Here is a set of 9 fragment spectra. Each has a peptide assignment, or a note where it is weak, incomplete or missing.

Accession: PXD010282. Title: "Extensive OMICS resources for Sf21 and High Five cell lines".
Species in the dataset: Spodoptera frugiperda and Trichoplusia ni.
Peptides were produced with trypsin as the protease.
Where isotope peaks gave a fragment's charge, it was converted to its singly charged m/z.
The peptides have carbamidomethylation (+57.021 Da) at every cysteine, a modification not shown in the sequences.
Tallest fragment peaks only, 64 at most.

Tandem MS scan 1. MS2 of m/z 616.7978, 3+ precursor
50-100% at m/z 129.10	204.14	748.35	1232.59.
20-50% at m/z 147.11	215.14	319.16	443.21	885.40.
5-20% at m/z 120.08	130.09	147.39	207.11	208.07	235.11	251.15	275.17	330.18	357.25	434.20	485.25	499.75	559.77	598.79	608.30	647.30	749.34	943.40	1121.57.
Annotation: no assignments
Sequence: no reliable match

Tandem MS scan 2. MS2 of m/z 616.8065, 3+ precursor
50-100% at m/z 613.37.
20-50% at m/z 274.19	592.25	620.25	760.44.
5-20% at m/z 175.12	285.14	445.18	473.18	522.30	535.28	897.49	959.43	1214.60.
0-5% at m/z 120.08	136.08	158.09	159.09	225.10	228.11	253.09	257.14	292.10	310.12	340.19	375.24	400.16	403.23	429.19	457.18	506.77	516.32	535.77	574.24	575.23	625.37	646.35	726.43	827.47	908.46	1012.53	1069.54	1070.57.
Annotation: no assignments
Sequence: no peptide assigned

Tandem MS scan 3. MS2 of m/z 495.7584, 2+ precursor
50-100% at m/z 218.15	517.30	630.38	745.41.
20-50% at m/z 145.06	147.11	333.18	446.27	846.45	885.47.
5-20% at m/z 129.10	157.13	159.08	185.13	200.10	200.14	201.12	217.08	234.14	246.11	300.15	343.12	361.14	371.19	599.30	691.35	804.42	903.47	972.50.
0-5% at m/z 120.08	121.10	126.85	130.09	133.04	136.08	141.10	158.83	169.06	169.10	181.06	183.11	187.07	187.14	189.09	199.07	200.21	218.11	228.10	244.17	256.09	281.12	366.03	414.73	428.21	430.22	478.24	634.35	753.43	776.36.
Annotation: 147.11 = y1 +K, 517.30 = y4 +EQI, 745.41 = y6 +LD, 846.45 = y7 +T, 903.47 = y8 +G, 145.06 = b2 +SG, 246.11 = b3 +T, 129.10 = y1-H2O, 130.09 = y1-NH3, 414.73 = y7-H2O++, 885.47 = y8-H2O, 228.10 = b3-H2O, 218.11 = a3, 159.08 = internal GT, 371.19 = internal EQI
Sequence: SGTLDEQIK (confidence 55%); else SGTDLEQIK (confidence 20%); else none of these (confidence 25%)
The peaks leave doubt about the order of one residue pair.

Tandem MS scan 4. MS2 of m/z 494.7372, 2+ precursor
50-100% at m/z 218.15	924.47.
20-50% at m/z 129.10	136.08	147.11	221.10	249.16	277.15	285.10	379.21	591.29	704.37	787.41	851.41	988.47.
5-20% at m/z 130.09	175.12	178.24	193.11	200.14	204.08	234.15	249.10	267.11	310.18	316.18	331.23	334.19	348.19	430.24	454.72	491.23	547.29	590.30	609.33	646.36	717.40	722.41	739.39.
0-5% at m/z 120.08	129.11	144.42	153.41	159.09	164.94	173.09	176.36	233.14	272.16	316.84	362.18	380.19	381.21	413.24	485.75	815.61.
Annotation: no assignments
Sequence: no confident match

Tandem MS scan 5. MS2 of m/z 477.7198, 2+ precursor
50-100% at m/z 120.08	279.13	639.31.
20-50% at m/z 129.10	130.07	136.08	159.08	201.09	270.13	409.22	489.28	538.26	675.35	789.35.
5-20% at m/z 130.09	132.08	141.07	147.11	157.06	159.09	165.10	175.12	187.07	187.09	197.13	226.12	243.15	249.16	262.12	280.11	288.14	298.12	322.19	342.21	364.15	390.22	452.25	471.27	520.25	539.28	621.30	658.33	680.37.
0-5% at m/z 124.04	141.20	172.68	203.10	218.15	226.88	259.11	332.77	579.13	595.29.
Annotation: 175.12 = y1 +R, 322.19 = y2 +F, 409.22 = y3 +S, 538.26 = y4 +E, 639.31 = y5 +T, 520.25 = y4-H2O, 621.30 = y5-H2O, 298.12 = b2-H2O, 288.14 = a2, 364.15 = internal ESF, 120.08 = imm. F, 159.09 = imm. W
Sequence: EWTESFR (confidence 95%)
Modifications: none | Formula: C43H59N11O14 | Calculated monoisotopic mass: 953.4243 Da | Precursor mass error: +0.8 ppm | Explained intensity: 34% | Backbone bonds with an ion: 5 of 6 | Order not shown by the fragments: E1-W2

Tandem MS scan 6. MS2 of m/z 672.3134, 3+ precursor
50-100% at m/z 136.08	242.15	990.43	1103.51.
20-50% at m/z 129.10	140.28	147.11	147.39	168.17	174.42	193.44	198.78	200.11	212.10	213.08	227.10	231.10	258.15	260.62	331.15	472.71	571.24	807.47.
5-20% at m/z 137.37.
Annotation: no assignments
Sequence: unidentified

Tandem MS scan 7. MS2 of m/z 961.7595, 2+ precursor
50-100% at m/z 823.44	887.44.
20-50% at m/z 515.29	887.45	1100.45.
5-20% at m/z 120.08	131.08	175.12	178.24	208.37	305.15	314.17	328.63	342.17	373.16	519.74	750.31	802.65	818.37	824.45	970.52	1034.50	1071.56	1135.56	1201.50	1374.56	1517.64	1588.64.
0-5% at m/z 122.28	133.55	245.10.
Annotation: no assignments
Sequence: none found

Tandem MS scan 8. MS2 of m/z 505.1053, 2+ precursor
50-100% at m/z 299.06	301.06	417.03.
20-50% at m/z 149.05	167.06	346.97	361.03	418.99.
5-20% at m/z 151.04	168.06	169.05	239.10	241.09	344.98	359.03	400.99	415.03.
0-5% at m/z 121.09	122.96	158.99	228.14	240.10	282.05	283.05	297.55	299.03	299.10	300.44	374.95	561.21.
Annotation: no assignments
Sequence: not identified

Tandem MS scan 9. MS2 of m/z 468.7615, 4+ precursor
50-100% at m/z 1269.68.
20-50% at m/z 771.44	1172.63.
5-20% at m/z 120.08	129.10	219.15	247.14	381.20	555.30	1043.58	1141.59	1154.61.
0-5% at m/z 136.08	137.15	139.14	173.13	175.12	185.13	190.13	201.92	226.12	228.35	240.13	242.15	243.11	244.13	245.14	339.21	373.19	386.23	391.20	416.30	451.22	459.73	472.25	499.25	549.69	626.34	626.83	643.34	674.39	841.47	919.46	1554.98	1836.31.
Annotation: no assignments
Sequence: unidentified